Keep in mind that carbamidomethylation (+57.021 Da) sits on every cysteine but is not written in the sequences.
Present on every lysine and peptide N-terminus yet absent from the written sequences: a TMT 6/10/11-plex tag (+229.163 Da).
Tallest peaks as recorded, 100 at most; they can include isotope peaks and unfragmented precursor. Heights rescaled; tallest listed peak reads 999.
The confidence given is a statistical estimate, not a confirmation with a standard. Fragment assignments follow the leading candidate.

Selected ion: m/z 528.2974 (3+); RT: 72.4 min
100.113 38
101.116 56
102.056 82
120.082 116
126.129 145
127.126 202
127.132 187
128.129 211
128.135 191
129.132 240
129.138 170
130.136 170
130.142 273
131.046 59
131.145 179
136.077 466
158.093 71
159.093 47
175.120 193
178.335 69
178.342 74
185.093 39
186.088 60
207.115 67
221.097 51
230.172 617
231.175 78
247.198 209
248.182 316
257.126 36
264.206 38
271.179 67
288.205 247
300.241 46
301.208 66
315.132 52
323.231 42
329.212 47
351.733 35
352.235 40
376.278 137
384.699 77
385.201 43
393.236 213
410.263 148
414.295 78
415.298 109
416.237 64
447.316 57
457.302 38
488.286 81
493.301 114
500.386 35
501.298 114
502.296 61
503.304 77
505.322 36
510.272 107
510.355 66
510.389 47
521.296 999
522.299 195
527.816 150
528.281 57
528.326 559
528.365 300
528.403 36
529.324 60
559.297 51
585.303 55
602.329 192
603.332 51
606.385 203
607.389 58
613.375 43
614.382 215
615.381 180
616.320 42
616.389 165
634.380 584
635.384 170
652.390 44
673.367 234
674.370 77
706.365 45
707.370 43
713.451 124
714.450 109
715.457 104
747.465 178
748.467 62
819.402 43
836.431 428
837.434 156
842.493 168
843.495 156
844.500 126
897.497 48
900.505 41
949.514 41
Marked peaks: 175.120 (y(1) +R) | 288.205 (y(2) +L) | 488.286 (y(4) +AE) | 602.329 (y(5) +N) | 673.367 (y(6) +A) | 836.431 (y(7) +Y) | 949.514 (y(8) +I) | 393.236 (b(1) +Y) | 521.296 (b(2) +Q) | 634.380 (b(3) +I) | 747.465 (b(4) +I) | 158.093 (y(1)-NH3) | 271.179 (y(2)-NH3) | 585.303 (y(5)-NH3) | 819.402 (y(7)-NH3) | 493.301 (a(2)) | 606.385 (a(3)) | 186.088 (internal AN) | 257.126 (internal ANA) | 315.132 (internal NAE) | 102.056 (imm. E) | 136.077 (imm. Y) | 230.172 (tag ion) | 126.129 (tag reporter) | 127.126 (tag reporter) | 127.132 (tag reporter) | 128.129 (tag reporter) | 128.135 (tag reporter) | 129.132 (tag reporter) | 129.138 (tag reporter) | 130.136 (tag reporter) | 130.142 (tag reporter) | 131.145 (tag reporter) | 231.175 (tag ion isotope) | 522.299 (b(2) isotope) | 603.332 (y(5) isotope) | 607.389 (a(3) isotope) | 635.384 (b(3) isotope) | 674.370 (y(6) isotope) | 748.467 (b(4) isotope) | 837.434 (y(7) isotope)
Proposed sequence: YQIIYANAELR [firm, 99%]
Precursor error: -0.9 ppm; Matched intensity: 59%; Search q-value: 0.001; Protein match: Contactin-6 (CNTN6, Q9UQ52); Protein's organism: Homo sapiens; Order taken from the database: A8-E9

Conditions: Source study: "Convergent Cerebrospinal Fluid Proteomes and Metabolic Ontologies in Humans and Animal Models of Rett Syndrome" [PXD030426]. Species listed for the study: Homo sapiens and Rattus norvegicus. Protein cleavage by trypsin. Spectra from Orbitrap Fusion Lumos, fragmentation method HCD.